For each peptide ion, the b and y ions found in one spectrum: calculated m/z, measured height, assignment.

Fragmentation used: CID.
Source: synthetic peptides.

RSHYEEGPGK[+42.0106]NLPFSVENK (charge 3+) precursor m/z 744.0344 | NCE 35
<peaks>
- 244.140 (1.0) "b2"
- 261.156 (2.0) "y2"
- 381.199 (3.0) "b3"
- 390.198 (4.0) "y3"
- 401.678 (2.0) "b6²⁺"
- 410.714 (3.0) "y7²⁺"
- 430.188 (1.0) "b7²⁺"
- 478.715 (1.0) "b8²⁺"
- 489.267 (3.0) "y4"
- 507.225 (1.0) "b9²⁺"
- 544.263 (4.0) "b4"
- 576.299 (7.0) "y5"
- 592.278 (17.0) "b10²⁺"
- 609.330 (2.0) "y10²⁺"
- 649.300 (37.0) "b11²⁺"
- 673.305 (5.0) "b5"
- 686.367 (7.0) "y12²⁺"
- 705.842 (100.0) "b12²⁺"
- 714.878 (9.0) "y13²⁺"
- 723.367 (4.0) "y6"
- 754.368 (2.0) "b13²⁺"
- 779.399 (2.0) "y14²⁺"
- 802.348 (9.0) "b6"
- 820.420 (66.0) "y7"
- 827.902 (7.0) "b14²⁺"
- 843.920 (2.0) "y15²⁺"
- 859.369 (8.0) "b7"
- 871.418 (2.0) "b15²⁺"
- 920.952 (9.0) "b16²⁺"
- 925.452 (3.0) "y16²⁺"
- 933.504 (8.0) "y8"
- 985.474 (11.0) "b17²⁺"
- 993.981 (1.0) "y17²⁺"
- 1013.444 (2.0) "b9"
- 1042.495 (7.0) "b18²⁺"
- 1047.547 (14.0) "y9"
- 1183.549 (2.0) "b10"
- 1217.652 (1.0) "y10"
- 1410.676 (2.0) "b12"
</peaks>

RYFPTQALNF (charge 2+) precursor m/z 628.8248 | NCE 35
<peaks>
- 280.129 (40.0) "y2"
- 320.172 (5.0) "b2"
- 393.213 (12.0) "y3"
- 397.203 (3.0) "b6²⁺"
- 432.722 (36.0) "b7²⁺"
- 464.250 (17.0) "y4"
- 467.240 (58.0) "b3"
- 489.264 (60.0) "b8²⁺"
- 546.285 (100.0) "b9²⁺"
- 564.293 (9.0) "b4"
- 592.309 (9.0) "y5"
- 665.341 (10.0) "b5"
- 693.357 (1.0) "y6"
- 790.409 (42.0) "y7"
- 793.399 (34.0) "b6"
- 864.436 (42.0) "b7"
- 937.478 (5.0) "y8"
- 977.520 (87.0) "b8"
- 1091.563 (13.0) "b9"
</peaks>

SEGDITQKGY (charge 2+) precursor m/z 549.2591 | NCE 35
<peaks>
- 182.081 (18.0) "y1"
- 217.082 (32.0) "b2"
- 239.103 (16.0) "y2"
- 274.103 (6.0) "b3"
- 355.198 (1.0) "y6²⁺"
- 367.198 (33.0) "y3"
- 389.130 (23.0) "b4"
- 430.211 (2.0) "b8²⁺"
- 441.222 (15.0) "y8²⁺"
- 458.722 (18.0) "b9²⁺"
- 495.256 (24.0) "y4"
- 502.214 (38.0) "b5"
- 505.743 (3.0) "y9²⁺"
- 596.304 (100.0) "y5"
- 603.262 (9.0) "b6"
- 709.388 (31.0) "y6"
- 731.321 (12.0) "b7"
- 824.415 (9.0) "y7"
- 859.416 (25.0) "b8"
- 881.436 (92.0) "y8"
- 916.437 (45.0) "b9"
</peaks>

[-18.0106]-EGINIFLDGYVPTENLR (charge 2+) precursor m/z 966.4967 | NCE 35
<peaks>
- 396.188 (2.0) "b4"
- 402.246 (2.0) "y3"
- 509.272 (12.0) "b5"
- 531.289 (1.0) "y4"
- 656.340 (8.0) "b6"
- 712.364 (2.0) "y12²⁺"
- 729.389 (100.0) "y6"
- 769.424 (9.0) "b7"
- 825.928 (1.0) "y14²⁺"
- 828.457 (26.0) "y7"
- 884.451 (3.0) "b8"
- 910.981 (5.0) "y16²⁺"
- 941.473 (8.0) "b9"
- 991.521 (1.0) "y8"
- 1048.542 (7.0) "y9"
- 1104.536 (29.0) "b10"
- 1163.569 (8.0) "y10"
- 1203.604 (51.0) "b11"
- 1276.653 (3.0) "y11"
- 1423.722 (4.0) "y12"
</peaks>

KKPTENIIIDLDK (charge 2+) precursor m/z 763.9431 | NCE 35
<peaks>
- 257.197 (5.0) "b2"
- 262.140 (2.0) "y2"
- 375.224 (8.0) "y3"
- 490.251 (7.0) "y4"
- 576.835 (3.0) "b10²⁺"
- 584.340 (3.0) "b5"
- 603.335 (5.0) "y5"
- 633.377 (2.0) "b11²⁺"
- 635.848 (27.0) "y11²⁺"
- 690.890 (23.0) "b12²⁺"
- 698.383 (2.0) "b6"
- 699.896 (73.0) "y12²⁺"
- 716.419 (7.0) "y6"
- 811.467 (3.0) "b7"
- 829.503 (2.0) "y7"
- 924.551 (5.0) "b8"
- 943.546 (6.0) "y8"
- 1037.635 (7.0) "b9"
- 1072.589 (4.0) "y9"
- 1152.662 (13.0) "b10"
- 1173.636 (4.0) "y10"
- 1265.746 (4.0) "b11"
- 1270.689 (100.0) "y11"
- 1380.773 (6.0) "b12"
- 1398.784 (2.0) "y12"
</peaks>

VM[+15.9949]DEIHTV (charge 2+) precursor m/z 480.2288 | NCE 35
<peaks>
- 219.134 (11.0) "y2"
- 247.111 (30.0) "b2"
- 356.193 (14.0) "y3"
- 357.177 (5.0) "y6²⁺"
- 362.138 (10.0) "b3"
- 371.165 (9.0) "b6²⁺"
- 421.689 (48.0) "b7²⁺"
- 430.695 (48.0) "y7²⁺"
- 469.277 (13.0) "y4"
- 491.181 (8.0) "b4"
- 598.320 (9.0) "y5"
- 604.265 (5.0) "b5"
- 713.346 (100.0) "y6"
- 741.324 (17.0) "b6"
- 842.371 (5.0) "b7"
- 860.382 (16.0) "y7"
</peaks>

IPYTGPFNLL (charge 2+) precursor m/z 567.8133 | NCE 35
<peaks>
- 211.144 (5.0) "b2"
- 245.186 (20.0) "y2"
- 359.229 (5.0) "y3"
- 374.207 (17.5) "b3"
- 475.255 (17.5) "b4"
- 506.297 (5.0) "y4"
- 532.277 (12.5) "b5"
- 603.350 (5.0) "y5"
- 660.372 (10.0) "y6"
- 761.419 (12.5) "y7"
- 776.398 (27.5) "b7"
- 890.441 (100.0) "b8"
- 1003.525 (100.0) "b9"
</peaks>

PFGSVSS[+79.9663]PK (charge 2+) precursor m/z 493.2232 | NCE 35
<peaks>
- 147.113 (1.0) "y1"
- 244.166 (16.0) "y2"
- 245.128 (32.0) "b2"
- 302.150 (7.0) "b3"
- 389.182 (4.0) "b4"
- 411.164 (5.0) "y3"
- 444.697 (43.0) "y8²⁺"
- 575.282 (3.0) "b6"
- 597.264 (8.0) "y5"
- 684.296 (6.0) "y6"
- 741.318 (100.0) "y7"
- 742.281 (28.0) "b7"
- 839.333 (2.0) "b8"
- 888.386 (20.0) "y8"
</peaks>

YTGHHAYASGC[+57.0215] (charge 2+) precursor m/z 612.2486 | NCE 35
<peaks>
- 179.048 (18.0) "y1"
- 236.070 (45.0) "y2"
- 265.118 (11.0) "b2"
- 323.102 (42.0) "y3"
- 394.139 (36.0) "y4"
- 451.201 (14.0) "b8²⁺"
- 459.199 (5.0) "b4"
- 480.193 (36.0) "y9²⁺"
- 494.717 (27.0) "b9²⁺"
- 523.228 (31.0) "b10²⁺"
- 530.717 (41.0) "y10²⁺"
- 557.202 (34.0) "y5"
- 596.258 (45.0) "b5"
- 628.240 (5.0) "y6"
- 667.295 (28.0) "b6"
- 830.358 (91.0) "b7"
- 901.395 (100.0) "b8"
- 902.357 (49.0) "y8"
- 959.379 (21.0) "y9"
- 988.427 (39.0) "b9"
- 1045.449 (60.0) "b10"
</peaks>

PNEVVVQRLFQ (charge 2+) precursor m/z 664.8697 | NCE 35
<peaks>
- 212.103 (14.0) "b2"
- 294.145 (36.0) "y2"
- 341.146 (42.0) "b3"
- 395.732 (3.0) "y6²⁺"
- 407.229 (5.0) "y3"
- 440.214 (49.0) "b4"
- 445.266 (6.0) "y7²⁺"
- 461.759 (12.0) "b8²⁺"
- 494.801 (2.0) "y8²⁺"
- 518.301 (34.0) "b9²⁺"
- 539.282 (46.0) "b5"
- 559.322 (4.0) "y9²⁺"
- 563.330 (40.0) "y4"
- 591.835 (100.0) "b10²⁺"
- 616.343 (4.0) "y10²⁺"
- 638.351 (28.0) "b6"
- 691.389 (61.0) "y5"
- 766.409 (17.0) "b7"
- 790.457 (96.0) "y6"
- 889.525 (99.0) "y7"
- 922.510 (21.0) "b8"
- 988.594 (30.0) "y8"
- 1035.595 (76.0) "b9"
- 1117.636 (23.0) "y9"
- 1182.663 (70.0) "b10"
- 1231.679 (3.0) "y10"
</peaks>